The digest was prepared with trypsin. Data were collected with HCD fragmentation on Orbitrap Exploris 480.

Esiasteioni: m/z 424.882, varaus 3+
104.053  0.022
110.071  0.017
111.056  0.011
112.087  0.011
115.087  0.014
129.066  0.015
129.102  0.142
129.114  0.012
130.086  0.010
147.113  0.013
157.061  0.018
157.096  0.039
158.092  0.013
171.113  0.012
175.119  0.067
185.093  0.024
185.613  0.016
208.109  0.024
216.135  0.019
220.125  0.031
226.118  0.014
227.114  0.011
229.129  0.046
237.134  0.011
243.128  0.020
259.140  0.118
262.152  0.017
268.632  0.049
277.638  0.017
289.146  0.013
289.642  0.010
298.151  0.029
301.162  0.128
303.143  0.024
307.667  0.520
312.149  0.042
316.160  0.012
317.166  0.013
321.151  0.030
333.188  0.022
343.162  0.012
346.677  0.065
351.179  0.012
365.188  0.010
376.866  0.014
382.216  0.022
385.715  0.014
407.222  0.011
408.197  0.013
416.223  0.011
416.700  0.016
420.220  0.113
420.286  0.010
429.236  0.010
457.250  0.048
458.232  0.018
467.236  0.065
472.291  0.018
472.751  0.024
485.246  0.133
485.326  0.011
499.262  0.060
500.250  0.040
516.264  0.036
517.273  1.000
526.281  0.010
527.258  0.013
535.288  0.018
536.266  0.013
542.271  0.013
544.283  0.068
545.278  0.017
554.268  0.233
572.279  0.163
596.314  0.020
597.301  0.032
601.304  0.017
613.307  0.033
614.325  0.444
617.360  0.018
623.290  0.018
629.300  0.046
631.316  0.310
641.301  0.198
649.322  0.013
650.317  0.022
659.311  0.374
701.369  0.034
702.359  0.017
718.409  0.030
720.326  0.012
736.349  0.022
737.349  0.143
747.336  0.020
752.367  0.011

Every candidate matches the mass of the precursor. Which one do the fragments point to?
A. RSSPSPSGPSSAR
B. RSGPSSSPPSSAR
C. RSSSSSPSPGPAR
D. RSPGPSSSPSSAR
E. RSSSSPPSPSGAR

B; RSGPSSSPPSSAR. The counts of b and y ions that match are 5 for A, 13 for B, 1 for C, 5 for D and 1 for E.

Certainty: very high, 99%
Peak assignments:
R-NH3 immonium	112.087
a1	129.114
internal PS-CO	157.096
y1-NH3	158.092
y1	175.119
internal PS	185.093
b2-NH3	227.114
y2-NH3	229.129
b5(2+)	243.128
y5(2+)	259.140
b6-H2O(2+)	277.638
b3	301.162
y6(2+)	307.667
y3-NH3	316.160
b7-H2O(2+)	321.151
y3	333.188
internal PSSA	343.162
y7(2+)	351.179
y4	420.220
a5	457.250
b5-H2O	467.236
b5	485.246
y5-H2O	499.262
y5-NH3	500.250
y5	517.273
a6	544.283
b6-H2O	554.268
b6	572.279
y6-H2O	596.314
y6-NH3	597.301
y6	614.325
a7	631.316
b7-H2O	641.301
b7	659.311